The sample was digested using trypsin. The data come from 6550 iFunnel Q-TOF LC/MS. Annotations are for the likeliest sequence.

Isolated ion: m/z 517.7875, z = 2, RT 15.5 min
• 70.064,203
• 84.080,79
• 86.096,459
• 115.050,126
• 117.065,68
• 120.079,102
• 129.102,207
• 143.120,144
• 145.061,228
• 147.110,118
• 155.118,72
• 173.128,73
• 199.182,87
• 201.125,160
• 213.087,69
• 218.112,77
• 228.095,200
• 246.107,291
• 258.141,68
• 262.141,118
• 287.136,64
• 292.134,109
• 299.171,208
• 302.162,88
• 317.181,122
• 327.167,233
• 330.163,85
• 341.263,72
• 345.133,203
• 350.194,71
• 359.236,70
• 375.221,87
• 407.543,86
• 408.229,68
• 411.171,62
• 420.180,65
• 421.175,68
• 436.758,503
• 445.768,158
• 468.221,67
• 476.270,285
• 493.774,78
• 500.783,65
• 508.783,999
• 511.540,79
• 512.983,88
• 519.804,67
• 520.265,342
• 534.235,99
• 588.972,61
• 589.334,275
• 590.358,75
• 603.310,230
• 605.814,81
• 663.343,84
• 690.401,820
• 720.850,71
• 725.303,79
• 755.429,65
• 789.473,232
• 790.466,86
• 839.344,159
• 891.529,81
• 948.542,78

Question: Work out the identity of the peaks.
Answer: y1 (147.110); y2 (262.141); y3 (375.221); y4 (476.270); y6 (690.401); y7 (789.473); y8²⁺ (445.768); b2 (145.061); b3 (246.107); y1-H2O (129.102); y8-H2O²⁺ (436.758); b3-H2O (228.095); b4-H2O (327.167); b8-H2O (755.429); a2 (117.065); a3 (218.112); precursor-H2O²⁺ (508.783); internal TV-CO (173.128); internal TV (201.125); internal TLD (330.163); imm K-NH3 (84.080); imm L/I (86.096)

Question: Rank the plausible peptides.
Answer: SGTVTLTLDK
Probability: 99%

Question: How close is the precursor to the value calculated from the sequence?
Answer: The mass error is -4.9 ppm, as the calculated m/z is 517.7900.